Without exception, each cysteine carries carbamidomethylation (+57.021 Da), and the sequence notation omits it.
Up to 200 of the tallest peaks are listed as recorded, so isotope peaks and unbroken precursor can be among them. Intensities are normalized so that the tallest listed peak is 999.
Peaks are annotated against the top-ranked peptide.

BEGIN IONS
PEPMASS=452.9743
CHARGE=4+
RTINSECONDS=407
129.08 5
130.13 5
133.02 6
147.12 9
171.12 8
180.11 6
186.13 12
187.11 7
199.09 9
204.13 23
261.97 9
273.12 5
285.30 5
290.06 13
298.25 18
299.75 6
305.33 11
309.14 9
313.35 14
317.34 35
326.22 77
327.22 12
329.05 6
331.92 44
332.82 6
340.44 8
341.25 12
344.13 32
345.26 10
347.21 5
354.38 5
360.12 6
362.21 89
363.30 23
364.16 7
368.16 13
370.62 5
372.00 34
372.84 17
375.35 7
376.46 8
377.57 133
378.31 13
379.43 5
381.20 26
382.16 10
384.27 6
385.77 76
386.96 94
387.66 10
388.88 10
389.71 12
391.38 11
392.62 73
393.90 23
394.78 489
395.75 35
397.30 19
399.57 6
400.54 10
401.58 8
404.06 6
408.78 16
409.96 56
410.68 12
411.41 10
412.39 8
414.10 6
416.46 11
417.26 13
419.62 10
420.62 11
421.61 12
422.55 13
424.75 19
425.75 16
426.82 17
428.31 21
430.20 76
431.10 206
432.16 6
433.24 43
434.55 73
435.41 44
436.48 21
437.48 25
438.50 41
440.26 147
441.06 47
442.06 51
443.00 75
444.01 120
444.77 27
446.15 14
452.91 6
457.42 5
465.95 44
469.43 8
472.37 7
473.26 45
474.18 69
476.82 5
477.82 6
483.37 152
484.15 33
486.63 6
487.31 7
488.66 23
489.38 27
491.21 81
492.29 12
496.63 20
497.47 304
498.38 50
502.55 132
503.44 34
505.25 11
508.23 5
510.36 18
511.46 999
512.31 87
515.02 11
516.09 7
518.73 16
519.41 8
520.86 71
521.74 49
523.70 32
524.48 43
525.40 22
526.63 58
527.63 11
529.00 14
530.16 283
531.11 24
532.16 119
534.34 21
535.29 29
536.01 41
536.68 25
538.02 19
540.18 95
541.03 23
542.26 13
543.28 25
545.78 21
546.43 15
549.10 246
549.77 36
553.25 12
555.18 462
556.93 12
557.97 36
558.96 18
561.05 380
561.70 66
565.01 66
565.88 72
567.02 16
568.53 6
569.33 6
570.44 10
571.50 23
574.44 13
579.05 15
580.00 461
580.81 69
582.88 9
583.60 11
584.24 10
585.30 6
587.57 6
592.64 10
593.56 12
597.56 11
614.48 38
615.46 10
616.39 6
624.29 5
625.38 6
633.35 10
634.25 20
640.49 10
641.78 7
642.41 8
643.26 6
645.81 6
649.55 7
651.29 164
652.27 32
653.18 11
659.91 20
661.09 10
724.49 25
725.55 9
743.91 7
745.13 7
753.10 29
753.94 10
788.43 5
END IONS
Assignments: 204.13: y2 | 362.21: y4 | 491.21: y5 | 651.29: y6 | 394.78: y7++ | 511.46: b8++ | 580.00: b9++ | 386.96: b9+++ | 440.26: b10+++ | 483.37: b11+++ | 555.18: b14+++ | 502.55: b8-H2O++ or b12+++ | 363.30: y4 iso1 | 492.29: y5 iso1 | 652.27: y6 iso1
Candidate: VVNRRVCHHCEGTGK - high, 99%
Mods: only the fixed ones | Calculated mass: 1807.8682 Da | Cleavages seen: 6 of 14 | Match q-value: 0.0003 | Species: Bacillus subtilis | Measured neutral mass: 1807.868 Da

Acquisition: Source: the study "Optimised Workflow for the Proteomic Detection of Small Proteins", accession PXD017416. In terms of species, the sample is from Bacillus subtilis subsp. subtilis str. 168. Recorded for this sample: strain: 168 trp+; material: cells (intracellular proteins); extract: Lys-C digest; method: LTQ Orbitrap Elite, CID. Peptide fragmentation: CID. Low-resolution MS/MS; allow 0.5 m/z on fragment masses.